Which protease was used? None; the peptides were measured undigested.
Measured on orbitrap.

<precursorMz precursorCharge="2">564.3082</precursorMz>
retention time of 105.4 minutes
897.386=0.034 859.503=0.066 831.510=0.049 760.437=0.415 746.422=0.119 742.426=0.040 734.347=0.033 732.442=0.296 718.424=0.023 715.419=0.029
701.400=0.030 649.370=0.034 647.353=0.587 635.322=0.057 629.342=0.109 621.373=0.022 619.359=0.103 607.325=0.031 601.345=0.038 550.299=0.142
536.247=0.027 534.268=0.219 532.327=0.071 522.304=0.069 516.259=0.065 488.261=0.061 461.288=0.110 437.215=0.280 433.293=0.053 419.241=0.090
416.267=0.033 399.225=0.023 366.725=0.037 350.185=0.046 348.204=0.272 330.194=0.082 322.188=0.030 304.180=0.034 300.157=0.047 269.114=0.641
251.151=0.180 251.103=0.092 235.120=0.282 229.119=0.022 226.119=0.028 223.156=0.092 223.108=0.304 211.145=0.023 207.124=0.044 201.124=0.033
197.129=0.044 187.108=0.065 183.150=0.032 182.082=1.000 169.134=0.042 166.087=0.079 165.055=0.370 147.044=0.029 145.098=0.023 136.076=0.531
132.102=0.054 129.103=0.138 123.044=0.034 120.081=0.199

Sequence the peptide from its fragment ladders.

Precursor m/z 564.3082, charge 2+, neutral mass 1126.602 Da.

Reading from the N-terminal end, the b series starts at a proton (1.007):
b2 211.145: +210.138 = perhaps L/I + P (order unknown)
b3 348.204: +137.059 = H
b4 461.288: +113.084 = L/I
b5 532.327: +71.039 = A
b6 647.353: +115.026 = D
b7 760.437: +113.084 = L/I
b8 859.503: +99.066 = V
Delta (MH+ - H2O - last b): 250.10 = perhaps C + F, or S + Y (order unknown)

These steps get as far as {210.138}HLADLV{250.10}, leaving the gaps open. I and L are not distinguished.

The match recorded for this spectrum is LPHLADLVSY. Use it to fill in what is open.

Gap 210.138 -> LP (210.137)
Gap 250.10 -> SY (250.095)
Calculated mass 1126.602 Da; observed 1126.602 Da.

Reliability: 0.99
Peak annotations:
| m/z | ion |
|---|---|
| 136.08 | Y immonium |
| 182.08 | y1 |
| 183.15 | a2 |
| 187.11 | int(VS) |
| 201.12 | int(DL-CO) |
| 207.12 | int(PH-CO) |
| 211.15 | b2 |
| 223.16 | int(HL-CO) |
| 229.12 | int(DL) |
| 235.12 | int(PH) |
| 251.10 | y2-H2O |
| 251.15 | int(HL) |
| 269.11 | y2 |
| 300.16 | int(LAD) |
| 322.19 | int(HLA) |
| 330.19 | b3-H2O |
| 348.20 | b3 |
| 399.23 | int(ADLV) |
| 419.24 | int(PHLA) |
| 433.29 | a4 |
| 437.22 | int(HLAD) |
| 461.29 | b4 |
| 532.33 | b5 |
| 534.27 | int(PHLAD) |
| 619.36 | a6 |
| 629.34 | b6-H2O |
| 647.35 | b6 |
| 732.44 | a7 |
| 742.43 | b7-H2O |
| 760.44 | b7 |
| 831.51 | a8 |
| 859.50 | b8 |